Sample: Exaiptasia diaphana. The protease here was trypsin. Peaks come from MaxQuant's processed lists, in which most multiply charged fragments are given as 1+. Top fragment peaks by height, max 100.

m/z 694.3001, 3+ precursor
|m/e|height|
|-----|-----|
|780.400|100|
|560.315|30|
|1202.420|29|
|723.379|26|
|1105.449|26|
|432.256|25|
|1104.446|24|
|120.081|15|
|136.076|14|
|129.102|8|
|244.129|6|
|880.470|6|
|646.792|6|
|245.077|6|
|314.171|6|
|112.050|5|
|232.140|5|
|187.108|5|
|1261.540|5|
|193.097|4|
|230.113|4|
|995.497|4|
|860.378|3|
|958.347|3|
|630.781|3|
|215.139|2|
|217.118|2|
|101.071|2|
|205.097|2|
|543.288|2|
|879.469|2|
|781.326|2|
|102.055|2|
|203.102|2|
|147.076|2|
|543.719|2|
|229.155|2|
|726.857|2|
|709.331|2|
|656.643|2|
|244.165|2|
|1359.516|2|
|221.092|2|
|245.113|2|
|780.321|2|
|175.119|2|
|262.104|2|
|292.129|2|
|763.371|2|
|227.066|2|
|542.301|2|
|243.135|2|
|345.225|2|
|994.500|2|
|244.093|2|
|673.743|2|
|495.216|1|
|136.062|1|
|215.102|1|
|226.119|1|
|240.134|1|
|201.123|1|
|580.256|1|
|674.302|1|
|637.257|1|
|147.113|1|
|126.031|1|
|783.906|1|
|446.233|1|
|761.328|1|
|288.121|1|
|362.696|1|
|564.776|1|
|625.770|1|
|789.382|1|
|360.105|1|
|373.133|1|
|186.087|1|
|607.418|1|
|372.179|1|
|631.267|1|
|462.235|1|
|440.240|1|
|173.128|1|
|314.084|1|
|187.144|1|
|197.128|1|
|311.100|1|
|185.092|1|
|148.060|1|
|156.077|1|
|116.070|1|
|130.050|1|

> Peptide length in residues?
Peptide length = 18 residues.

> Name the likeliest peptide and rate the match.
FGEKVS(+79.97)DDEDVGYQSLGR (prob. 99%)

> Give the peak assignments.
101.071  imm. Q
102.055  imm. E
120.081  imm. F
136.076  imm. Y
173.128  SL-CO internal
175.119  y1
187.108  DV-CO internal
193.097  GY-CO internal
201.123  SL internal
205.097  b2
215.102  DV internal
221.092  GY internal
227.066  DE-H2O internal
232.140  y2
245.077  DE internal
292.129  YQ internal
345.225  y3
360.105  DDE internal
432.256  y4
440.240  y8²⁺
462.235  b4
495.216  b9-H3PO4²⁺
542.301  y5-H2O
543.288  b5-H2O
560.315  y5
723.379  y6
763.371  y7-NH3
780.400  y7
860.378  b8-H3PO4
879.469  y8
958.347  b8
994.500  y9
1104.446  b10-H3PO4
1105.449  b10-H3PO4 isotope
1202.420  b10

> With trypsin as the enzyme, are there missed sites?
The enzyme failed to cut after K4, giving a count of 1.

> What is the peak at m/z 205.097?
Ion: b2. m/z: 205.097. Corresponds to the first 2 residues (FG), charge 1+.